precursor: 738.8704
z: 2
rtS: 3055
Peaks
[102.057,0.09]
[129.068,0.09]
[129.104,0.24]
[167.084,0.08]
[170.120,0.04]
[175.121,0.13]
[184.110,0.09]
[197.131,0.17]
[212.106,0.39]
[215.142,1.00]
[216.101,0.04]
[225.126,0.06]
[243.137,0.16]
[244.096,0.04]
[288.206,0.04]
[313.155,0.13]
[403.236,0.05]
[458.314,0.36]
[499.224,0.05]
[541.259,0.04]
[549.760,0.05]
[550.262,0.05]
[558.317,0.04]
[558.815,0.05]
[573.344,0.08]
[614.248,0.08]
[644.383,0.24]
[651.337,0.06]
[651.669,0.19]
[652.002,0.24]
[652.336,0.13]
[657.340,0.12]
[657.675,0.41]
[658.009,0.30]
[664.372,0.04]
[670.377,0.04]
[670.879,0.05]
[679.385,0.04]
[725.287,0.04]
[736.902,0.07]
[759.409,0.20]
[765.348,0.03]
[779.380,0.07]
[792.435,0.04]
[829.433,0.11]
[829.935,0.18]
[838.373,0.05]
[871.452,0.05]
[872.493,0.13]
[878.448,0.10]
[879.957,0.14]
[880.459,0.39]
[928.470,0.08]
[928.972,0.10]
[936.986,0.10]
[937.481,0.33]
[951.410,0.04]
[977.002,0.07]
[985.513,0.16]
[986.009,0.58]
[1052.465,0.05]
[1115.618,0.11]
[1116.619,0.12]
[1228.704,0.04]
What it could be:
  IPTLTWQESMDR | 40%
  ITPLTWQESMDR | 20%
  something unlisted | 40%
The peaks leave doubt about the order of one residue pair.
Labelled peaks, assuming the first:
mz,ion
175.12,y(1)
951.41,y(7)
1052.47,y(8)
102.06,imm(E)

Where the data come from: Experimental condition: material: bacterial cells; medium: meat simulation medium; time: exponential growth phase. Proteins were digested with trypsin. Fragmentation was carried out by HCD, with Q Exactive HF-X as the instrument.